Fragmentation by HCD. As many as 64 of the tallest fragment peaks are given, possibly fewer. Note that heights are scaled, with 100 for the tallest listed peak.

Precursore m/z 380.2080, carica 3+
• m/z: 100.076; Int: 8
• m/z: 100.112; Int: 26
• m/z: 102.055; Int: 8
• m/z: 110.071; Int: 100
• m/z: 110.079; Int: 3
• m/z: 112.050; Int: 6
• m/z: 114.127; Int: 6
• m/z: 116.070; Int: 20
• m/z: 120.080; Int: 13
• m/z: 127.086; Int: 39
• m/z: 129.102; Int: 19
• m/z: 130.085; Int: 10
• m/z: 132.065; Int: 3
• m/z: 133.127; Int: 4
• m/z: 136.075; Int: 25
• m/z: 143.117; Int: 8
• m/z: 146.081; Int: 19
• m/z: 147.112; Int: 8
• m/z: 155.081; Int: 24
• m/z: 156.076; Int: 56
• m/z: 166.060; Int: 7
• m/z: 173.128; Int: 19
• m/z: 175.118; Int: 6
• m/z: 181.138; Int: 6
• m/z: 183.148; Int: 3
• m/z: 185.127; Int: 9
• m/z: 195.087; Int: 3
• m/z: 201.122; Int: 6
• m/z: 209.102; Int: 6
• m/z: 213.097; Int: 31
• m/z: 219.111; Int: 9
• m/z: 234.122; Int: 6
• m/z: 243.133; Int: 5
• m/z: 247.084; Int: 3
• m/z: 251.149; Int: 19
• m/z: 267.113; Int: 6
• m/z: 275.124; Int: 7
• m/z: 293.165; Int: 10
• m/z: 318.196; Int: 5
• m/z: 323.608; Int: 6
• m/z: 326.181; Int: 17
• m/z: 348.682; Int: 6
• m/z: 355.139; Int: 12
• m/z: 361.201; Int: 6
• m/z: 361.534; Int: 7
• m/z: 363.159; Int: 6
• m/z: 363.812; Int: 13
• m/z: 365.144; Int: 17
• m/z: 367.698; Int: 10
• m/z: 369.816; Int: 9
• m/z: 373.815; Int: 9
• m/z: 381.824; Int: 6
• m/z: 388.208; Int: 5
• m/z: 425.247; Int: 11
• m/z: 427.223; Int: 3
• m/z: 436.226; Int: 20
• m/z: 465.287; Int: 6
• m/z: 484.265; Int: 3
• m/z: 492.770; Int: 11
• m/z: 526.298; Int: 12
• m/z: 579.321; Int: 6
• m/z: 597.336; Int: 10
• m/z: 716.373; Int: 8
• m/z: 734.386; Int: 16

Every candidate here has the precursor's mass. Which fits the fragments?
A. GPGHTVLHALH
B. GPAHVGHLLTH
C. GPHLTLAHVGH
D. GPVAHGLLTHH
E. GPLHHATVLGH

E; GPLHHATVLGH. Matches among the b and y ions: 3 for A, 3 for B, 6 for C, 3 for D and 11 for E.

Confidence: 99%
Peak assignments:
110.071 imm(H)
127.086 a2
155.081 b2
156.076 y1
173.128 internal TV-CO
195.087 y2-H2O
201.122 internal TV
209.102 internal HA
213.097 y2
251.149 internal LH
275.124 internal HH
326.181 y3
348.682 b7-H2O++
361.201 y10+++
361.534 y10+++ iso1
367.698 y7++
388.208 internal LHH
425.247 y4
427.223 y8-H2O++
436.226 y8++
492.770 y9++
526.298 y5
579.321 y6-H2O
597.336 y6
716.373 y7-H2O
734.386 y7